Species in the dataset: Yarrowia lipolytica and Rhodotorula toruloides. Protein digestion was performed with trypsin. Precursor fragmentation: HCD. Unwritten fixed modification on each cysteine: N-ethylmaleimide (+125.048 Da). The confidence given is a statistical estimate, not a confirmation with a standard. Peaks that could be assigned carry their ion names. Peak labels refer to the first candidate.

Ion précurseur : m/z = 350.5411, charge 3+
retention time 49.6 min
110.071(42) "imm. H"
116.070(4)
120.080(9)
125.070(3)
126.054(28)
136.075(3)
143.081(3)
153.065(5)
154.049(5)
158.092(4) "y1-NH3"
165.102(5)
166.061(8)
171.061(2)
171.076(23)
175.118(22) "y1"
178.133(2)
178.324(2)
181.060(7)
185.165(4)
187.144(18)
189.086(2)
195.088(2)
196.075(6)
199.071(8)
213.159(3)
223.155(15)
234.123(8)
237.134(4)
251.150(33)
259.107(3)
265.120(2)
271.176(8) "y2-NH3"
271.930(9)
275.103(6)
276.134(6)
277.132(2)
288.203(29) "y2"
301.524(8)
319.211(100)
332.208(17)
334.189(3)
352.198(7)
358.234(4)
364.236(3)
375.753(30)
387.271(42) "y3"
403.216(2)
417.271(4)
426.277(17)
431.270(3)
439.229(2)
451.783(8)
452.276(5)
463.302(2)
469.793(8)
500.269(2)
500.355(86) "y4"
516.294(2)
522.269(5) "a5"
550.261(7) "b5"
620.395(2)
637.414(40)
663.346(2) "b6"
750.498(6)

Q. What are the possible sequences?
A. HSPDLLVIR - 0.95

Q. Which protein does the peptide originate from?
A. Uncharacterized protein (FGENESH: predicted gene_2.65, A0A0K3C955, Rhodotorula toruloides), residues 227 to 235 (shared; other genes: 1).

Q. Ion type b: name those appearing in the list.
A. b5 and b6.

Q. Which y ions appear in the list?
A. y1, y2, y3 and y4.